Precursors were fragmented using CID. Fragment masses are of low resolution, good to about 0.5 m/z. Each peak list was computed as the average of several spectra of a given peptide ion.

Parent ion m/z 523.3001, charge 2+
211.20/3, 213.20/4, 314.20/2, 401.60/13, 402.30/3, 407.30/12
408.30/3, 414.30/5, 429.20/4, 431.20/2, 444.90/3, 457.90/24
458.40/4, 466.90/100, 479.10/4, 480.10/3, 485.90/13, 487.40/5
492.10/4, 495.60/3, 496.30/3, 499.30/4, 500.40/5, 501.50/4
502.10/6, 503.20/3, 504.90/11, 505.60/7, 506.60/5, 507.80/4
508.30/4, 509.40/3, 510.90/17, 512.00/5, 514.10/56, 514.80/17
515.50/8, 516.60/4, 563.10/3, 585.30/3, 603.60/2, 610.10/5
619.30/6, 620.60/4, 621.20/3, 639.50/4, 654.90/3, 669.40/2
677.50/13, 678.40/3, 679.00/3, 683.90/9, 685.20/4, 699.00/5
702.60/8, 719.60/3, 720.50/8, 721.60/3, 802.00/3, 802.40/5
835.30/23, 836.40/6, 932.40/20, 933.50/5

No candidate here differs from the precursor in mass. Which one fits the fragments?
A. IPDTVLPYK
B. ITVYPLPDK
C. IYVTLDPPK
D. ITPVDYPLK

Final answer: A, IPDTVLPYK.

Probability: 0.99
Annotated peaks:
211.20: b_2
407.30: y_3
408.30: y_3 13C
457.90: y_8-H2O++
466.90: y_8++
508.30: b_5-H2O
514.10: prec-H2O++
619.30: y_5
621.20: b_6-H2O
720.50: y_6
721.60: y_6 13C
835.30: y_7
836.40: y_7 13C
932.40: y_8
933.50: y_8 13C